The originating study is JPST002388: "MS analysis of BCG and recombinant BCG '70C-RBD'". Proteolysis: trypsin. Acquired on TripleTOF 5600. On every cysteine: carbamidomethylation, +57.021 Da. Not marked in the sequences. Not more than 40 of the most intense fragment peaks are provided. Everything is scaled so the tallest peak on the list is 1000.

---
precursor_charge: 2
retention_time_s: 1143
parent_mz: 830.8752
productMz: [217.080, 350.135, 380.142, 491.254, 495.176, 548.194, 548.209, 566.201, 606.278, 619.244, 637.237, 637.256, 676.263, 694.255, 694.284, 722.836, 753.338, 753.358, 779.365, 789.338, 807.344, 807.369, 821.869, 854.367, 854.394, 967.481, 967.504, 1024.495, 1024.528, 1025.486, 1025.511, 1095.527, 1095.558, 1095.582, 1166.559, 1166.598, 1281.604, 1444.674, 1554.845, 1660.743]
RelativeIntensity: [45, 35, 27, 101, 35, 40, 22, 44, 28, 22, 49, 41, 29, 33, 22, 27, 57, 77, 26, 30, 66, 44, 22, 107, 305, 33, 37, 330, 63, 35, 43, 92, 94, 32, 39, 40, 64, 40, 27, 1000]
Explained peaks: y5 = 491.254, y6 +D = 606.278, y7 +F = 753.358, y8 +T = 854.394, y9 +I = 967.481, y10 +G = 1024.495, y11 +A = 1095.558, y12 +A = 1166.598, y13 +D = 1281.604, y14 +Y = 1444.674, y14++ = 722.836, b2 +SE = 217.080, b3 +Y = 380.142, b4 +D = 495.176, b5 +A = 566.201, b6 +A = 637.237, b7 +G = 694.255, b8 +I = 807.344, b5-H2O = 548.194, b6-H2O = 619.244, b7-H2O = 676.263, b8-H2O = 789.338, parent-H2O++ = 821.869, parent = 1660.743, YDA internal = 350.135, y10 13C = 1025.486, y10 13C = 1025.511
Putative IDs: {"SEYDAAGITFDSGATR": "99%"}
Error: -1.1 ppm
Backbone bonds with an ion: 10 of 15
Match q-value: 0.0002
Neutral mass: 1659.736 Da
Order not shown by the fragments: S1-E2, S12-R16